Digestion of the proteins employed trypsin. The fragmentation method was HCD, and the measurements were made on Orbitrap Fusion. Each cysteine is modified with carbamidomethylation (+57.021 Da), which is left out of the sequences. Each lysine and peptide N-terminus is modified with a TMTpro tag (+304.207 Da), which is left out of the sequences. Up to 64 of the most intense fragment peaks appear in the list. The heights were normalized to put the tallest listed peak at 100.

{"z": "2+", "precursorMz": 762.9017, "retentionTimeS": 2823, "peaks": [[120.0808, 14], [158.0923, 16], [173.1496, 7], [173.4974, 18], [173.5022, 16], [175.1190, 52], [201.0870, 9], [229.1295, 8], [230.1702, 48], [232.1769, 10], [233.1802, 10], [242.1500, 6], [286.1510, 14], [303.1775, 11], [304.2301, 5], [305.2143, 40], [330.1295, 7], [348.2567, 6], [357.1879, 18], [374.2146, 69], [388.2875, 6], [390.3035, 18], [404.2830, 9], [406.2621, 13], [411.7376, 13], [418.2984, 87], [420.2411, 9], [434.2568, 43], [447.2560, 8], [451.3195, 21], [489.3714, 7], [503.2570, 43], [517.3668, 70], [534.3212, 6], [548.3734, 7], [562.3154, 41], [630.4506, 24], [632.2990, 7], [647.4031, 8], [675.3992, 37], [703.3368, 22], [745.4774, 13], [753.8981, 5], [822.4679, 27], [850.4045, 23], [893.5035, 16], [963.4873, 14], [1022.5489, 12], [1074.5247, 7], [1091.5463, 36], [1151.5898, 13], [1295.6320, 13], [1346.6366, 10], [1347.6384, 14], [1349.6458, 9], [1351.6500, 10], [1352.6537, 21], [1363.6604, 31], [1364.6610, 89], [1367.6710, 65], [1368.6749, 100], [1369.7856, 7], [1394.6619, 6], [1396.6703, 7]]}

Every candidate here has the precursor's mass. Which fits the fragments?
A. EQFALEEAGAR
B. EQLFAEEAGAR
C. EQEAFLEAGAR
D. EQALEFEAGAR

B fits best.

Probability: 99%
Peak assignments: y4 at 374.2146; y1 at 175.1190; y5 at 503.2570; b1 at 434.2568; b2 at 562.3154; intact tag at 305.2143; b3 at 675.3992; y10 at 1091.5463; b4 at 822.4679; y8 at 850.4045; y7 at 703.3368; y4-NH3 at 357.1879; b5 at 893.5035; y1-NH3 at 158.0923; y9 at 963.4873; y3-NH3 at 286.1510; imm F at 120.0808; a1 at 406.2621; b7 at 1151.5898; b6 at 1022.5489; y3 at 303.1775; AE internal at 201.0870; y2-NH3 at 229.1295; a3 at 647.4031; AEE internal at 330.1295; y6 at 632.2990; y10-NH3 at 1074.5247; a2 at 534.3212; QL internal at 242.1500; precursor-H2O^2 at 753.8981